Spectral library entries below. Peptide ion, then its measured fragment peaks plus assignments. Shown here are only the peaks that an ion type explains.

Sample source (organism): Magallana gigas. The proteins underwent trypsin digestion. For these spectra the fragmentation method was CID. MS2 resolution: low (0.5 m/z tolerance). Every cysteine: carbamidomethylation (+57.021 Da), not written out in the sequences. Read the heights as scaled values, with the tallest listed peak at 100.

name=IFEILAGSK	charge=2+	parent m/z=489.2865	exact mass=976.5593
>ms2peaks
[233.18, 27] "a2"; [261.23, 28] "b2"; [291.24, 4] "y3"; [390.27, 9] "b3"; [503.27, 4] "b4"; [588.36, 19] "y6"; [589.28, 5] "y6+i"; [616.35, 5] "b5"; [687.44, 5] "b6"; [717.39, 100] "y7";
[718.38, 10] "y7+i"; [864.45, 11] "y8"
Assignment confidence: 0.99

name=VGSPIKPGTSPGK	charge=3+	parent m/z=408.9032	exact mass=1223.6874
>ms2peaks
[244.16, 2] "b3"; [351.01, 100] "y11-H2O^3"; [402.96, 6] "parent-H2O^3"; [442.89, 3] "y9^2"; [491.37, 15] "y10^2"; [534.87, 11] "y11^2"; [563.38, 8] "y12^2"
Assignment confidence: 0.99

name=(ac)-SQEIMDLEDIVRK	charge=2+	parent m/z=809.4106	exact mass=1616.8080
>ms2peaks
[240.10, 18] "b2-H2O"; [258.16, 23] "b2"; [387.19, 83] "b3"; [388.26, 11] "b3+i"; [402.39, 9] "y3"; [497.25, 12] "y4-H2O"; [500.18, 75] "b4"; [501.25, 10] "b4+i"; [515.29, 44] "y4"; [516.29, 14] "y4+i";
[616.46, 29] "y10^2"; [630.41, 37] "y5"; [681.07, 12] "y11^2"; [759.41, 45] "y6"; [760.43, 13] "y6+i"; [800.61, 66] "parent-H2O^2"; [859.40, 18] "b7"; [872.47, 75] "y7"; [873.46, 33] "y7+i"; [987.51, 76] "y8";
[1100.53, 13] "y9-H2O"; [1118.52, 100] "y9"; [1119.54, 49] "y9+i"; [1231.60, 25] "y10"; [1232.55, 14] "y10+i"; [1360.68, 11] "y11"; [1471.68, 11] "b12"; [1472.71, 9] "b12+i"
Assignment confidence: 0.99

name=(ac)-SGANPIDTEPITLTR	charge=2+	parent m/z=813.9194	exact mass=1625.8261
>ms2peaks
[490.31, 44] "y4"; [582.32, 26] "b6"; [628.65, 75] "y11^2"; [700.45, 96] "y6"; [701.53, 46] "y6+i"; [749.63, 62] "y14^2"; [781.43, 22] "b8-NH3"; [798.37, 51] "b8"; [799.45, 25] "b8+i"; [805.08, 100] "parent-H2O^2";
[829.49, 52] "y7"; [830.55, 33] "y7+i"; [909.36, 56] "b9-H2O"; [927.42, 48] "b9"; [928.45, 21] "b9+i"; [930.59, 63] "y8"; [931.56, 30] "y8+i"; [1027.52, 19] "y9-H2O"; [1045.54, 48] "y9"; [1046.60, 32] "y9+i";
[1137.41, 29] "b11"; [1138.57, 21] "b11+i"; [1220.57, 17] "b12-H2O"; [1237.72, 26] "y11-H2O"; [1238.56, 60] "b12"; [1239.56, 18] "b12+i"; [1255.71, 61] "y11"; [1256.73, 48] "y11+i"; [1452.72, 23] "b14"; [1453.72, 18] "b14+i"
Assignment confidence: 0.99